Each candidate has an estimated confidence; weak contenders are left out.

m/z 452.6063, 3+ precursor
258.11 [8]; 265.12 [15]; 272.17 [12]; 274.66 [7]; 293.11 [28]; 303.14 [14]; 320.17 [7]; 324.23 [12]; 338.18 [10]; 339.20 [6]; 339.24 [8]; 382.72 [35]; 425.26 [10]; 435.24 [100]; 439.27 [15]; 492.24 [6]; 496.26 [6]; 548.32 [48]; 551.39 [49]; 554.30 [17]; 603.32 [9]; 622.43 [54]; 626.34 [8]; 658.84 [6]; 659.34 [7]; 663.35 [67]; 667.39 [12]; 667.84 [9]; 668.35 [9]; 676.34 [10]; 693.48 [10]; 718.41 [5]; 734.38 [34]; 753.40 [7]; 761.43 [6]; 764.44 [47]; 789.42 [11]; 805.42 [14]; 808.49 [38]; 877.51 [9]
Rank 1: KPLLVAADIYRP (firm, 99%)
Elemental formula: C64H106N16O16
Calculated monoisotopic mass: 1354.7973 Da
Precursor mass error: -0.1 ppm
Explained intensity: 57%
Bonds covered: 6 of 11
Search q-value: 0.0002
Observed mass: 1354.797 Da
Order not fixed by the main ion series: K1-V5, R11-P12
Fragment matches:
- 272.17: y2
- 435.24: y3
- 548.32: y4
- 274.66: y4²⁺
- 663.35: y5
- 734.38: y6
- 805.42: y7
- 551.39: b5
- 622.43: b6
- 808.49: b8
- 258.11: internal AAD
- 320.17: internal YR
- 324.23: internal PLL

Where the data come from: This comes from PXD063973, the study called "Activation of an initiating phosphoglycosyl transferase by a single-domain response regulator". The sample material stems from Myxococcus xanthus DK 1622. Sample details: strain: DK1622 background; material: cells. The digesting enzyme was trypsin. For these measurements the instrument was Orbitrap Exploris 480 and fragmentation was done by HCD.